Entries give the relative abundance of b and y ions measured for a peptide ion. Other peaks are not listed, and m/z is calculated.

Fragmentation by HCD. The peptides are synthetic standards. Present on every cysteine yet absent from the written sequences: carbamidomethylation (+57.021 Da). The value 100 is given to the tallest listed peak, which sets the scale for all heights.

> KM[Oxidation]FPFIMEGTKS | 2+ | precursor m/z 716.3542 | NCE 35
    [106.050]=15 y1+
    [234.145]=100 y2+
    [276.138]=44 b2+
    [335.193]=15 y3+
    [392.214]=64 y4+
    [423.206]=32 b3+
    [505.255]=29 y9++
    [521.257]=50 y5+
    [652.297]=44 y6+
    [652.307]=44 y11++
    [667.327]=16 b5+
    [765.381]=30 y7+
    [780.411]=22 b6+
    [911.452]=13 b7+
    [912.450]=14 y8+
    [1009.502]=59 y9+
    [1040.494]=8 b8+
    [1097.516]=9 b9+
    [1156.571]=33 y10+
    [1198.563]=9 b10+
    [1303.606]=17 y11+

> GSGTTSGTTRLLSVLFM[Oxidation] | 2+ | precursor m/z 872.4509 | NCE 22
    [166.053]=24 y1+
    [313.122]=79 y2+
    [426.206]=100 y3+
    [525.274]=14 y4+
    [610.318]=1 b13++
    [612.306]=35 y5+
    [659.852]=16 b14++
    [716.394]=27 b15++
    [725.390]=7 y6+
    [771.913]=6 y14++
    [789.928]=32 b16++
    [838.474]=2 y7+
    [843.940]=5 y16++
    [906.428]=4 b10+
    [994.575]=2 y8+
    [1019.512]=8 b11+
    [1095.623]=5 y9+
    [1132.596]=44 b12+
    [1196.671]=2 y10+
    [1219.628]=13 b13+
    [1253.692]=5 y11+
    [1318.696]=79 b14+
    [1431.780]=42 b15+
    [1578.849]=2 b16+

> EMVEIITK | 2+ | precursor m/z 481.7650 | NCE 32
    [147.113]=27 y1+
    [248.160]=100 y2+
    [261.090]=20 b2+
    [351.723]=9 y6++
    [360.159]=2 b3+
    [361.245]=62 y3+
    [474.329]=54 y4+
    [603.371]=77 y5+
    [702.440]=60 y6+
    [833.480]=5 y7+

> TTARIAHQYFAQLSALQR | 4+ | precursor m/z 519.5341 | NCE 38
    [175.119]=27 y1+
    [203.103]=2 b2+
    [208.634]=2 y3++
    [251.145]=3 b7+++
    [272.166]=4 b5++
    [303.178]=19 y2+
    [348.186]=2 b9+++
    [376.214]=8 b7++
    [397.209]=1 b10+++
    [416.262]=36 y3+
    [430.241]=4 b4+
    [440.243]=100 b8++
    [487.299]=51 y4+
    [521.775]=82 b9++
    [530.279]=1 b14+++
    [543.325]=2 b5+
    [574.331]=90 y5+
    [595.309]=50 b10++
    [614.362]=13 b6+
    [630.828]=37 b11++
    [687.415]=21 y6+
    [694.857]=15 b12++
    [751.421]=35 b7+
    [879.480]=11 b8+
    [1042.543]=5 b9+
    [1189.611]=2 b10+
    [1260.648]=4 b11+